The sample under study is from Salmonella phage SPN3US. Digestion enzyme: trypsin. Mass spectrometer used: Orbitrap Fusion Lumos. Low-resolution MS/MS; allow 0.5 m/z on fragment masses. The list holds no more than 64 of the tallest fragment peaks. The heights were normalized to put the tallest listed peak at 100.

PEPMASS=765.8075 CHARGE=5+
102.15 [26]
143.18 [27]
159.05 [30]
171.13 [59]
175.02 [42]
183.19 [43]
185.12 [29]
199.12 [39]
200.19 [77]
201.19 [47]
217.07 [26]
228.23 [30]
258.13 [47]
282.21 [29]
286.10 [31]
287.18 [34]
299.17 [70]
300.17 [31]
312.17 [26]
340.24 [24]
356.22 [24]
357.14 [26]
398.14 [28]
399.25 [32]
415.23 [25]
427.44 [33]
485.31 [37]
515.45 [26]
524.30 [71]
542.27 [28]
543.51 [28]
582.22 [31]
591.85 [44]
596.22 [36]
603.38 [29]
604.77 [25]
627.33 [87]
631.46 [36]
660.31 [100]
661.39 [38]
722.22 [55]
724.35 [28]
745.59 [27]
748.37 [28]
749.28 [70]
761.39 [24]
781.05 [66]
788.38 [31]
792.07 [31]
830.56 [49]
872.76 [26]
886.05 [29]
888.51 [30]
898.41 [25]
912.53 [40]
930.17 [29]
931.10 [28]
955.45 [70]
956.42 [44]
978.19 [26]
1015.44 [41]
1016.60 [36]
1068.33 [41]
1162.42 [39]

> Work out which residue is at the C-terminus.
The residue is lysine (K).

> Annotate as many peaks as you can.
282.21: y5 2+ | 660.31: y6 +P | 788.38: y7 +K | 1015.44: y10 +GAV | 1162.42: y11 +F | 631.46: y12 2+ +V | 745.59: y14 2+ +DI | 781.05: y15 2+ +A | 830.56: y16 2+ +V | 930.17: y18 2+ +AQ | 792.07: y23 3+ | 171.13: b2 +VA | 898.41: b8 | 955.45: b9 +G | 1068.33: b10 +I | 591.85: b11 2+ +N | 627.33: b12 2+ +A | 661.39: y6 13C | 956.42: b9 13C

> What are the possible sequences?
- VAALHDQYGINAAQSAQEVAQVADIVFGAVKPGIM[Oxidation]VK	0.99

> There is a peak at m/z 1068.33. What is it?
m/z 1068.33 = b10; the first 10 residues (VAALHDQYGI), charge 1+.